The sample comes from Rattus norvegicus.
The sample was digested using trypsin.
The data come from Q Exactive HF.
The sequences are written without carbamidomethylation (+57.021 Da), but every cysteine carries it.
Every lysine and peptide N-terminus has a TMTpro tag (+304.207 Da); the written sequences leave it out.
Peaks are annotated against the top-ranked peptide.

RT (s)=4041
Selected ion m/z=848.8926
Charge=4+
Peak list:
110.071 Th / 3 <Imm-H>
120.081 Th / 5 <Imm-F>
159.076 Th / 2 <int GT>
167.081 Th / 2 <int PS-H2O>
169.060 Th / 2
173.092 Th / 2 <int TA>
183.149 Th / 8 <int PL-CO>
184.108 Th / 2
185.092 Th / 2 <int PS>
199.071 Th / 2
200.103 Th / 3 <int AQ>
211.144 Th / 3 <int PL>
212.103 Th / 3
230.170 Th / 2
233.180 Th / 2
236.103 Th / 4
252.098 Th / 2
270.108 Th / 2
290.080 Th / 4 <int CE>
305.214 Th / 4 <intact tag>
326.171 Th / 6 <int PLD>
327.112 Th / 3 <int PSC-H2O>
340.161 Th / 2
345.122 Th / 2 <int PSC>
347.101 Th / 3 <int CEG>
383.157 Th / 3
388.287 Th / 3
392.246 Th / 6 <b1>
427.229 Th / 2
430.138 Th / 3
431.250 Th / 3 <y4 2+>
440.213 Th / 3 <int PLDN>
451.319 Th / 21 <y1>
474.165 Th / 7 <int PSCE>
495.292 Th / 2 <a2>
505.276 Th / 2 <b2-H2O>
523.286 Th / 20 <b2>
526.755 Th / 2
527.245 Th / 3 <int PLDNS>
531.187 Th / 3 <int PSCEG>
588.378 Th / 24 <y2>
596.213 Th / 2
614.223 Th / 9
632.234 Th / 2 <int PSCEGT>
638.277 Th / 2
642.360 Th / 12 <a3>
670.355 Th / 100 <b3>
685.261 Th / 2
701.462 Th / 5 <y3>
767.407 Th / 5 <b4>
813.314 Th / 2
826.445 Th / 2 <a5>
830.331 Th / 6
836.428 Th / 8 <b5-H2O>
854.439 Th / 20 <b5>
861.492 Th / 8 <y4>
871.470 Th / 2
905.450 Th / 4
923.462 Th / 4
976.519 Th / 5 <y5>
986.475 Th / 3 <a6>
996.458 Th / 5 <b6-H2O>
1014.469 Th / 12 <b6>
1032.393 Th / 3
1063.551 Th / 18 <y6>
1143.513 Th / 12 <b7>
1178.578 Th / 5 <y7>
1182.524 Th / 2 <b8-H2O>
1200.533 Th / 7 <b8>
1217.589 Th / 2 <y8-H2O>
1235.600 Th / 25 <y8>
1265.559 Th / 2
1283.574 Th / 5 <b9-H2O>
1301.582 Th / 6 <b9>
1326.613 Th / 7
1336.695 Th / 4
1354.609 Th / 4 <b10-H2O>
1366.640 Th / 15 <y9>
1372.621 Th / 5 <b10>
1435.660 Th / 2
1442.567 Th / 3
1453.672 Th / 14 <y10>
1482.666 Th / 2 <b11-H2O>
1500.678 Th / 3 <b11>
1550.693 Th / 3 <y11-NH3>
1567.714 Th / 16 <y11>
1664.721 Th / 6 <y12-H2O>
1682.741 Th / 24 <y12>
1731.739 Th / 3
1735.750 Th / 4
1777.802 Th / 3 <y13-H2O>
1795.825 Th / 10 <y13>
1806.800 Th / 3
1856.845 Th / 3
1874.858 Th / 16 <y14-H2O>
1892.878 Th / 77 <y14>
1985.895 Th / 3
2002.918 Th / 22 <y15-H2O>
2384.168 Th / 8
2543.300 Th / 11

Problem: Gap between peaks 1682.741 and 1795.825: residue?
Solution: They sit 113.084 apart, and that matches leucine or isoleucine (L/I) (residue mass 113.084).

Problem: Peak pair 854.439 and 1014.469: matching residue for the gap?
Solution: Between the peaks lies a gap of 160.030, matching cysteine (C) with carbamidomethylation, for which the residue mass is 160.031.

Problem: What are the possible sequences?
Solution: SMFPSCEGTAQPLDNSMGDSDCLHK
Est. probability: 0.99

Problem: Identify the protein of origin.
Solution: Cannabinoid receptor 1 (Cnr1, P20272), residues 411 to 435.